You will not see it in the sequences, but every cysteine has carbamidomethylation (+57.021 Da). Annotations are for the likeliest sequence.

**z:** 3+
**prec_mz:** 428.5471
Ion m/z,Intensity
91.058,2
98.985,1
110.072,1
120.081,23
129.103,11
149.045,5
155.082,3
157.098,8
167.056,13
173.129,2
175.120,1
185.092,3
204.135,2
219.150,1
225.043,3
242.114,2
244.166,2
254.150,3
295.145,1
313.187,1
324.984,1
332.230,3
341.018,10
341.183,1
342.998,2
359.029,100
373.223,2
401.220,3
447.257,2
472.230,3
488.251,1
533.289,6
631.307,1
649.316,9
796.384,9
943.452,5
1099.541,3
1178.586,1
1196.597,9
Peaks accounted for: 204.14 -> y2 +GK; 332.23 -> y3 +K; 447.26 -> y4 +D; 649.32 -> y6 +DS; 796.38 -> y7 +F; 943.45 -> y8 +F; 472.23 -> y8++; 1099.54 -> y10 +GV; 1196.60 -> y11 +P; 185.09 -> b2 +SP; 242.11 -> b3 +G; 341.18 -> b4 +V; 488.25 -> b5 +F; 129.10 -> y1-H2O; 631.31 -> y6-H2O; 1178.59 -> y11-H2O; 157.10 -> a2; 313.19 -> a4; 254.15 -> int(PGV); 401.22 -> int(PGVF); 120.08 -> imm(F)
Peptide matches:
1. SPGVFFDSDKGK (almost certain, 99%)
Molecular formula: C58H86N14O19 | Monoisotopic mass: 1282.6194 Da | Precursor error: +0.1 ppm | Explained intensity: 40% | Bonds covered: 9 of 11 | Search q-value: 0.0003 | Residues the ladder does not order: D7-S8, G11-K12

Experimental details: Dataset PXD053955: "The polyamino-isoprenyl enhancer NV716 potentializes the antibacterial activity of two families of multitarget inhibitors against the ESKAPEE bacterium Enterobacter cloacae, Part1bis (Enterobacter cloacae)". This one is from Enterobacter cloacae. The sample: strain: ATCC 23355; material: cell lysate; extract: streptavidin enrichment of click-labelled proteins. Cleaved with trypsin. The experiment used Q Exactive Plus as its mass spectrometer. Fragment m/z values are singly charged equivalents where a charge could be assigned, and as recorded otherwise.